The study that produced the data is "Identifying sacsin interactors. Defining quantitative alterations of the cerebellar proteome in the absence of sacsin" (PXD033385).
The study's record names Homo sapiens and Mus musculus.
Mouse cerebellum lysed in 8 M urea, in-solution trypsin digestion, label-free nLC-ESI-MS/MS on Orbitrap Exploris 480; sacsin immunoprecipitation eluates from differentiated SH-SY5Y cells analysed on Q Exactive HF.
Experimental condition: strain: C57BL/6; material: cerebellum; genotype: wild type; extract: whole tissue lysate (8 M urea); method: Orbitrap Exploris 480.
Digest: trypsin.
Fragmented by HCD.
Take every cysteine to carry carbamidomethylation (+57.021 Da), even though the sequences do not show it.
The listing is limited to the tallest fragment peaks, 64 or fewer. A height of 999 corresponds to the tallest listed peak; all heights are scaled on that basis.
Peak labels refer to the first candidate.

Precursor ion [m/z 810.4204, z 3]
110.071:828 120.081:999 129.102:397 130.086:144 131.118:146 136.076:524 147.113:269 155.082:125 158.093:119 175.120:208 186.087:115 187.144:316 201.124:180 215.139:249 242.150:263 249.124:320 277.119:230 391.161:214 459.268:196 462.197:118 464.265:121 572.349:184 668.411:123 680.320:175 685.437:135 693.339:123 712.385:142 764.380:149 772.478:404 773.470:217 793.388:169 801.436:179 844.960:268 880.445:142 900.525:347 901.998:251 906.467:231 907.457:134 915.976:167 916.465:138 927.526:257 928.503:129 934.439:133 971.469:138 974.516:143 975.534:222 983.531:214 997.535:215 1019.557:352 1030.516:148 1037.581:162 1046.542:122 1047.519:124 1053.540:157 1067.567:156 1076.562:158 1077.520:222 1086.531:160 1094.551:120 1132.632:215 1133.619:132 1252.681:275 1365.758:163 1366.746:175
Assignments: 129.102 = y1-H2O+ | 130.086 = y1-NH3+ | 147.113 = y1+ | 242.150 = b2+ | 880.445 = y15++ | 907.457 = y16-NH3++ | 915.976 = y16++ | 971.469 = y17-NH3++ | 975.534 = y8+ | 1030.516 = y18++ | 1094.551 = y19++
First choice: LQQTQAQVDEVVDIMRVN(deam)VDK [low]
Precursor neutral mass: 2428.239 Da